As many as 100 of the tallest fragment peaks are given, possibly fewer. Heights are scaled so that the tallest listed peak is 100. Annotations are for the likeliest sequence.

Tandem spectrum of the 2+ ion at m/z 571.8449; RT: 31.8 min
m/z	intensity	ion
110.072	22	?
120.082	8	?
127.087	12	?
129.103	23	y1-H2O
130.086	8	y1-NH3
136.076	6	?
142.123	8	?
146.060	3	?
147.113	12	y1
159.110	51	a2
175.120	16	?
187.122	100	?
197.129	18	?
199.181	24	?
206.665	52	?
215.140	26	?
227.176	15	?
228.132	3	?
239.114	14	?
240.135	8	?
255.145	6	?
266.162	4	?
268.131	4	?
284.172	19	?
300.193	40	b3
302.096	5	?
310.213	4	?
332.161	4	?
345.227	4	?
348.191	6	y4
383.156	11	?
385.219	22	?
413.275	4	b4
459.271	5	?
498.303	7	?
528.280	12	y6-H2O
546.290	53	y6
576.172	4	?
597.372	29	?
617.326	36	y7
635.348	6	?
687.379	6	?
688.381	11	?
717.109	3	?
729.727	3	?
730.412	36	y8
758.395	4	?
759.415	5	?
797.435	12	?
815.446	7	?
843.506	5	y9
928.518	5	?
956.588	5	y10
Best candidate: SVLIIAPTGSGK (confidence 0.99)
Molecular formula: C51H91N13O16; Matched intensity: 36%; Bonds covered: 7 of 11; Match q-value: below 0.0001; Taxon: Pyrococcus furiosus; Residues whose order the peaks leave open: S1-V2, P7-T8, G9-G11

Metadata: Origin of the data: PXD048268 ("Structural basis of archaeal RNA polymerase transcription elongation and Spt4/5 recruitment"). Sample origin: Pyrococcus furiosus. Sample conditions: material: His-tag affinity eluate from cell lysate; genotype: His-tagged rpoD (RNA polymerase subunit D); treatment: pulldown bait: His-tagged RNA polymerase; time: 12 hours growth; medium: half-strength SME with yeast extract, peptone, pyruvate; setting: 95 °C, anaerobic. Peptides were produced with trypsin as the protease. Acquired on Q Exactive HF.